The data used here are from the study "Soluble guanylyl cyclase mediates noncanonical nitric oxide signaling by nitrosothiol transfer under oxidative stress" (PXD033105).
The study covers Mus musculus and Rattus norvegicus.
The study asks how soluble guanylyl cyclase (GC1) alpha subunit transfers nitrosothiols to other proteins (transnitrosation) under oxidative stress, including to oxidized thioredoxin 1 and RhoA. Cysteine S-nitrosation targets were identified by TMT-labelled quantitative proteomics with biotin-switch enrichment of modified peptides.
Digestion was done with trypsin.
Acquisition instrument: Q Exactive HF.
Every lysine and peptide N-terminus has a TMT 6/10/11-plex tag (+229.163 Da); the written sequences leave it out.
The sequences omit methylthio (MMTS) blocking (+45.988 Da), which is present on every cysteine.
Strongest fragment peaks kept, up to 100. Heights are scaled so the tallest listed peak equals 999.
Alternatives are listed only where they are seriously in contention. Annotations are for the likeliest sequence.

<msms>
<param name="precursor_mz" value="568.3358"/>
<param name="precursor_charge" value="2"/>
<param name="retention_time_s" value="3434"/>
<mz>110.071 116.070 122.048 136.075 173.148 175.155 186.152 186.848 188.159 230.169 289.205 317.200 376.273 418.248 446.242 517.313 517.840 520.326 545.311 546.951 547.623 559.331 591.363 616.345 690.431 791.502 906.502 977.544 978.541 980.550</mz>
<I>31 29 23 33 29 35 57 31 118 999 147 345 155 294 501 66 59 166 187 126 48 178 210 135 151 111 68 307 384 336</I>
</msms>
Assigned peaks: 376.273 y1, 520.326 y3, 591.363 y4, 690.431 y5, 317.200 b1, 446.242 b2, 545.311 b3, 616.345 b4, 289.205 a1, 418.248 a2, 517.313 a3, 559.331 prec-H2O^2, 230.169 cleaved tag
Best candidate: SEVAGSK (prob. 99%)
Calculated monoisotopic mass: 1134.6650 Da | Mass error: -7.0 ppm | Matched intensity: 66% | Protein match: A-kinase anchor protein SPHKAP (Sphkap, P0C6C0) | Species: Rattus norvegicus | Observed mass: 1134.657 Da | Residues the ladder does not order: G5-S6